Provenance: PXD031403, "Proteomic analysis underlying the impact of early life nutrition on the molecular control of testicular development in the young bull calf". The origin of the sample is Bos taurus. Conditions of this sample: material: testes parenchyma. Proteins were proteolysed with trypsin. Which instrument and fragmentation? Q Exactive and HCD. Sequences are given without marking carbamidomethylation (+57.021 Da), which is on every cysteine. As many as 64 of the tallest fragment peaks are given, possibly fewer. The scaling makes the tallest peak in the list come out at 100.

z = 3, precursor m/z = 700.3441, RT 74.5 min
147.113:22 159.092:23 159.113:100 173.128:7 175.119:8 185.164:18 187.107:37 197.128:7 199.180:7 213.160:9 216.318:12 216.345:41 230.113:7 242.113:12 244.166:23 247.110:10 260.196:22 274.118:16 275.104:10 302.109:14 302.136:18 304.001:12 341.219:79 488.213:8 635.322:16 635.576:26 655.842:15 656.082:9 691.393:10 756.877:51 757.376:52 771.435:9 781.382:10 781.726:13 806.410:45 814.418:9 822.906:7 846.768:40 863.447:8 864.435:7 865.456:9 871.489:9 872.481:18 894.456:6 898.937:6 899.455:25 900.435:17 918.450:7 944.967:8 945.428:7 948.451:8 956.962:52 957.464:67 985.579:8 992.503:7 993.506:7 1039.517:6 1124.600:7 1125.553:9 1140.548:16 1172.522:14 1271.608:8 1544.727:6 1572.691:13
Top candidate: SVDWVSDWSSRPENIPPK
How sure: firm, 99%
Runners-up: none close
Calculated monoisotopic mass: 2098.0120 Da; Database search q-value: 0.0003; Order not shown by the fragments: S1-V2, S6-D7, S9-I15
Annotation:
y1+: 147.11
y2+: 244.17
y3+: 341.22
y10+: 1124.60
y11++: 655.84
y13++: 756.88
y14++: 806.41
y15++: 899.46
y16++: 956.96
b2+: 187.11
b3+: 302.14
b4+: 488.21
y16-NH3++: 948.45
a2+: 159.11
int. WS: 274.12
Imm-W: 159.09
y13++ isotope: 757.38
y16++ isotope: 957.46